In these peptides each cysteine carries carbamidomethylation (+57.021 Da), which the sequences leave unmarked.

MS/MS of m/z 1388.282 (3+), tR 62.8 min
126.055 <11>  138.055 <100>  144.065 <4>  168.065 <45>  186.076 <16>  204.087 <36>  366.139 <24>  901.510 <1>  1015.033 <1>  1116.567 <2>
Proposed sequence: no confident match

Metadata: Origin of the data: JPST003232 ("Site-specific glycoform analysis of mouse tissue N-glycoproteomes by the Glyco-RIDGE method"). Taxonomy: Mus musculus. Digestion protease: trypsin. The spectra were recorded on LTQ Orbitrap Velos.